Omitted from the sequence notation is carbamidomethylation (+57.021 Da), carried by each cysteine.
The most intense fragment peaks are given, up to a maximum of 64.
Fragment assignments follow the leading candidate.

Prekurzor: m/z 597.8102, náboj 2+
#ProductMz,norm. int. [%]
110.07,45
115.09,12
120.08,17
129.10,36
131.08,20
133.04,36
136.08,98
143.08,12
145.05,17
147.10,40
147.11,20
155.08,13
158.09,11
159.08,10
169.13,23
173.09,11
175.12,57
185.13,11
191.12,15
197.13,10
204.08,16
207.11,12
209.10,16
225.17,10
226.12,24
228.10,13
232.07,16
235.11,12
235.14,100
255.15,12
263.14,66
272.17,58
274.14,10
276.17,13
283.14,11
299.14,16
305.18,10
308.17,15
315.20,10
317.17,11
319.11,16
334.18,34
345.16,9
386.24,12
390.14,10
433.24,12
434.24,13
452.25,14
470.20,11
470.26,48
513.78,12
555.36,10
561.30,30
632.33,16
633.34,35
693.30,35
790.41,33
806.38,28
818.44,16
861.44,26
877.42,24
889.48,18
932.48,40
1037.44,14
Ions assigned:
- 147.11: y1 +K
- 305.18: y3 +SA
- 433.24: y5 +GA
- 561.30: y7 +GA
- 632.33: y8 +A
- 790.41: y10 +GT
- 861.44: y11 +A
- 932.48: y12 +A
- 263.14: b2 +VY
- 334.18: b3 +A
- 129.10: y1-H2O
- 235.14: a2
- 136.08: imm Y
Call: VYAAGTAGAGASAK
Confidence: very high, 99%
Other contenders: none found
Mods: none | Formula: C51H83N15O18 | Calculated mass: 1193.6041 Da | Precursor mass error: +1.5 ppm | Explained intensity: 35% | Backbone bonds with an ion: 8 of 13 | Precursor neutral mass: 1193.606 Da | Order taken from the database: V1-Y2, G5-T6, G8-A9, G10-A11, S12-A13

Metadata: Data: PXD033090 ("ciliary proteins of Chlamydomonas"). Sample: Chlamydomonas reinhardtii. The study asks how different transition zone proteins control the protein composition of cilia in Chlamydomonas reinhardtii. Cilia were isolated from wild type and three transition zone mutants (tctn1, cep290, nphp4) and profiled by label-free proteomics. Conditions of this sample: strain: 21gr (CC-1690, mt+); genotype: wild type; material: cilia. Proteins were cut into peptides with trypsin. Precursors were fragmented using HCD; instrument: Q Exactive HF.